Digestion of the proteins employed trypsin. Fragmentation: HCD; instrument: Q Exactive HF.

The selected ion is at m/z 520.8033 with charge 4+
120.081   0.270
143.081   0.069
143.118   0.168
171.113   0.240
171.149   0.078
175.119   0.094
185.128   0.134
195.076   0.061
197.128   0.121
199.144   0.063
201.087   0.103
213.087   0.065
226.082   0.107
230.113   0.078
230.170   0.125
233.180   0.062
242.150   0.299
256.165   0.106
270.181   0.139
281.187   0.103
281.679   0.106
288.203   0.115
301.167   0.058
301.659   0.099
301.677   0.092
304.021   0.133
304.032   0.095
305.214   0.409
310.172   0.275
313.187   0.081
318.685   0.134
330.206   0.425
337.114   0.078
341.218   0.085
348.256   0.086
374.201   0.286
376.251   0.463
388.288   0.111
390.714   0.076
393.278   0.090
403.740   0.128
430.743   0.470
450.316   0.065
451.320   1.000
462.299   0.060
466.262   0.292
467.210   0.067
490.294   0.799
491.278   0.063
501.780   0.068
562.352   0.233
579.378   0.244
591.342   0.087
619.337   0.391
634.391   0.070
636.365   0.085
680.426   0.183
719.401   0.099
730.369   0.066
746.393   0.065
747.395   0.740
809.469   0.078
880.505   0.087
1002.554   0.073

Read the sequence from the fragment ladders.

Precursor at m/z 520.8033 and 4+, hence neutral mass 2079.184 Da.

y ladder, read from the C-terminal end, beginning with water plus a proton (19.018):
y1 451.320: +432.302 = K(+304.21)
y2 579.378: +128.058 = Q
y3 680.426: +101.048 = T
y4 809.469: +129.043 = E
y5 880.505: +71.036 = A
From the end of the y ladder to the whole peptide (MH+): 1199.69 = an open gap

b series, read from the N-terminus, beginning at a proton (1.007):
b1 376.251: +375.244 = A with the terminal +304.21
b2 490.294: +114.043 = N
b3 619.337: +129.043 = E
b4 747.395: +128.058 = Q
b(n) 1002.554: +255.159 = possibly R + V

Joining the ladders at b 1002.554 and y 880.505: 198.14 = maybe V + V

Putting the steps together: [+304.2071]-ANEQ(255.159 Da)(198.14 Da)AETQK[+304.2071]. This is not a full sequence.

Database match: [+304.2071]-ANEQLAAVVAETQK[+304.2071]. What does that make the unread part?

255.159 = LAA (calculated 255.158)
198.14 = VV (calculated 198.137)
Its calculated mass is 2079.182 Da, and the precursor gives 2079.184.

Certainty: firm
Identified fragments:
451.320,y1
490.294,b2
747.395,b4
376.251,b1
305.214,intact tag
619.337,b3
242.150,internal-QL
579.378,y2
171.113,internal-AV
562.352,y2-NH3
680.426,y3
143.118,internal-AV-CO
270.181,internal-AVV
185.128,internal-LA
256.165,internal-LAA
281.679,y2-NH3++
201.087,internal-AE
719.401,a4
591.342,a3
880.505,y5
348.256,a1
341.218,internal-AAVV
313.187,internal-QLA
809.469,y4
230.113,internal-TQ
171.149,internal-VV-CO
1002.554,b7
143.081,internal-AA
730.369,b4-NH3
199.144,internal-VV
462.299,a2